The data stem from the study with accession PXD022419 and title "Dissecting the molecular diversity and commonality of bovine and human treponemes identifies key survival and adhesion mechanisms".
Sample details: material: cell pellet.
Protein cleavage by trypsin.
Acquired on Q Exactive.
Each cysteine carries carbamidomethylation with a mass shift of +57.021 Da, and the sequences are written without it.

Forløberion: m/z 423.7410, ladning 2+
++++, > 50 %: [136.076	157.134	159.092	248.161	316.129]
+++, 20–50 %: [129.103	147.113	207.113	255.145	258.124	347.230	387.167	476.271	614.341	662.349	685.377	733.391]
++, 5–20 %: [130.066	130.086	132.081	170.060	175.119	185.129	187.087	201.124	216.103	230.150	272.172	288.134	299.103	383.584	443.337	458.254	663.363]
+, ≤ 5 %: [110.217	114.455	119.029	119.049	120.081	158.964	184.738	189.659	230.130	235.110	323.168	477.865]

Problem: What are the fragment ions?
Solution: y1 +K (147.11), y2 +T (248.16), y3 +V (347.23), y4 +E (476.27), y5 +W (662.35), y6 +A (733.39), b2 +LA (185.13), y1-18 (129.10), y1-17 (130.09), y2-18 (230.15), y4-17^2 (230.13), y5-17^2 (323.17), a2 (157.13), internal VT (201.12), internal AW (258.12), internal WE-28 (288.13), internal WE (316.13), internal AWE (387.17), immonium W (159.09)

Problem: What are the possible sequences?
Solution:
#1 LAWEVTK: near certain

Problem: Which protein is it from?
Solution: Tyrosine--tRNA ligase (tyrS, A0AA87NVM3, Treponema medium), residues 307 to 313.

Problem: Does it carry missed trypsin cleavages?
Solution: No site was missed.

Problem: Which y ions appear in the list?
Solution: y1, y2, y3, y4, y5 and y6.